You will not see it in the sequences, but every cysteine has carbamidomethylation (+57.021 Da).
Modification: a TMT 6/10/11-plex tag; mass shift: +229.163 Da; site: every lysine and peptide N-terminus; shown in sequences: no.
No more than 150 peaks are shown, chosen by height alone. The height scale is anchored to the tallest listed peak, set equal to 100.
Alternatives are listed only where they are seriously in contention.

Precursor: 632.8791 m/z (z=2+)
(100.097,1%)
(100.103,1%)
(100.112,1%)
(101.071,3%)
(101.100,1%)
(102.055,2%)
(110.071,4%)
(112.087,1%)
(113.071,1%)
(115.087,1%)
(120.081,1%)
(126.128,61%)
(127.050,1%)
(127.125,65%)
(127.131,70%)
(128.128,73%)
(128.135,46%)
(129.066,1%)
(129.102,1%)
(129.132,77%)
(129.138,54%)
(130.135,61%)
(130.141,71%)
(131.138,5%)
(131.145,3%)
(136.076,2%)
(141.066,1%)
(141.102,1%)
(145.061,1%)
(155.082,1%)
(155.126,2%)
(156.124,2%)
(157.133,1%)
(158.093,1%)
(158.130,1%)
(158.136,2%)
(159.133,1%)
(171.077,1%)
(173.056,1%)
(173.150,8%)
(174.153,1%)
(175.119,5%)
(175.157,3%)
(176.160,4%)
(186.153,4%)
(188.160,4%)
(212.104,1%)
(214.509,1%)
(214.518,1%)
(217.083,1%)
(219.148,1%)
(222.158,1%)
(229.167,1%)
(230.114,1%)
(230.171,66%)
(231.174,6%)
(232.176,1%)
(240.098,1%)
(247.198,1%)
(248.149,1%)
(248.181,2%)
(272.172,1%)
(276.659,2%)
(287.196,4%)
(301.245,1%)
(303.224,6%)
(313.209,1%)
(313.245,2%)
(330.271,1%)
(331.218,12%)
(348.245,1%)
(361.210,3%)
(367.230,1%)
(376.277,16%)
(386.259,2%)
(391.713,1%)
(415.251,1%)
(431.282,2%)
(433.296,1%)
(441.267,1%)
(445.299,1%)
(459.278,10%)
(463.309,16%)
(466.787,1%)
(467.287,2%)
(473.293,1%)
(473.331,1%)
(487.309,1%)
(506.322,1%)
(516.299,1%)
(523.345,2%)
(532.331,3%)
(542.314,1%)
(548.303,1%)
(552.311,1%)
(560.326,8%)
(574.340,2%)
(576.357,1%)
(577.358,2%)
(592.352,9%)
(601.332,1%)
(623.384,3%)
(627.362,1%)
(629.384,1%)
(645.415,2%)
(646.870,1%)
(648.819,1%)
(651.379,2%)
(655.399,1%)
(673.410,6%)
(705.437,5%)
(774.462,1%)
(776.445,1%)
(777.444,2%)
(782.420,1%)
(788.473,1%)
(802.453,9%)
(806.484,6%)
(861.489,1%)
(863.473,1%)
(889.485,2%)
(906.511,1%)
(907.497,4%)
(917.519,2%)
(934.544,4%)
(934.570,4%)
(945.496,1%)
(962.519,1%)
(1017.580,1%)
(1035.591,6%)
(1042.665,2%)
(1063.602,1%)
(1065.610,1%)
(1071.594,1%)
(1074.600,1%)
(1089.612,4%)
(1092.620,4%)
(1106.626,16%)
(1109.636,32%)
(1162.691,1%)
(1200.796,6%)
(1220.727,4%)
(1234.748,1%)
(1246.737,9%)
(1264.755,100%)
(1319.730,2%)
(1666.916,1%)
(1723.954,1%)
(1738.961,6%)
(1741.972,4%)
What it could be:
- TQTLESK (confidence 0.99)
Modifications: only the fixed ones
Chemical formula: C49[13C]8H99N11[15N]2O18
Monoisotopic mass: 1263.7440 Da
Precursor error: -0.3 ppm
Intensity explained: 80%
Bonds covered: 6 of 6
Species: Homo sapiens
Measured neutral mass: 1263.744 Da
Order not fixed by the main ion series: none
Ions assigned: 376.277 [y1+]; 463.309 [y2+]; 592.352 [y3+]; 705.437 [y4+]; 806.484 [y5+]; 934.544 [y6+]; 331.218 [b1+]; 459.278 [b2+]; 560.326 [b3+]; 673.410 [b4+]; 802.453 [b5+]; 889.485 [b6+]; 445.299 [y2-H2O+]; 574.340 [y3-H2O+]; 788.473 [y5-H2O+]; 917.519 [y6-NH3+]; 441.267 [b2-H2O+]; 542.314 [b3-H2O+]; 655.399 [b4-H2O+]; 303.224 [a1+]; 431.282 [a2+]; 532.331 [a3+]; 645.415 [a4+]; 774.462 [a5+]; 861.489 [a6+]; 1264.755 [parent+]; 101.071 [imm Q]; 102.055 [imm E]; 230.171 [whole tag]; 126.128 [reporter ion]; 127.125 [reporter ion]; 127.131 [reporter ion]; 128.128 [reporter ion]; 128.135 [reporter ion]; 129.132 [reporter ion]; 129.138 [reporter ion]; 130.135 [reporter ion]; 130.141 [reporter ion]; 131.138 [reporter ion]; 131.145 [reporter ion]; 231.174 [whole tag M+1]; 232.176 [whole tag M+2]

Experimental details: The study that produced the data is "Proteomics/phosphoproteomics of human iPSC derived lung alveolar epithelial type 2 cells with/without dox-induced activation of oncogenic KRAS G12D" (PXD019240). The sample was prepared from Homo sapiens. Recorded for this sample: strain: iPSC line with NKX2-1 GFP and SFTPC tdTomato reporters; material: iPSC-derived alveolar epithelial type 2 cells; genotype: doxycycline-inducible KRAS G12D in AAVS1; extract: whole proteome; tmt mix: doxycycline vs vehicle. Protein cleavage by trypsin. Which instrument? Q Exactive HF-X. Fragments with a clear isotope pattern were recalculated as singly charged ions.